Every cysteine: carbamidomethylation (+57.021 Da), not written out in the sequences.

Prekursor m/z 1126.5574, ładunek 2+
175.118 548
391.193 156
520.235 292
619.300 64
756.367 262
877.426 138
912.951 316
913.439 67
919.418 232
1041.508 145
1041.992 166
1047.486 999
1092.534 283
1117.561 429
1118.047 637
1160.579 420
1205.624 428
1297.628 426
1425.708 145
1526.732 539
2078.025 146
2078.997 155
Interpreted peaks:
y1 175.118
y3 391.193
y4 520.235
y5 619.300
y6 756.367
y7 919.418
y9 1047.486
y10 1160.579
y11 1297.628
y12 1425.708
y13 1526.732
y16^2 877.426
y17^2 912.951
y20^2 1041.508
b12 1092.534
b13 1205.624
b21 2078.025
precursor-18^2 1117.561
precursor-17^2 1118.047
Best hit: VAAGEAGGITQHIGAYHVETDR, probability 0.99
Elemental formula: C96H150N30O33
Error: +0.9 ppm
Intensity explained: 94%
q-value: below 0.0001
Species: Pseudomonas putida

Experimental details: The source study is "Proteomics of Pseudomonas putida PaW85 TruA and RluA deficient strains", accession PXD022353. Organism: Pseudomonas putida KT2440. The sample: strain: PaW85 (KT2440 isogenic); material: whole cells; genotype: wild type; medium: M9 glucose + casamino acids; time: mid-log phase. The proteins were cleaved with trypsin. The spectra were recorded on LTQ Orbitrap XL.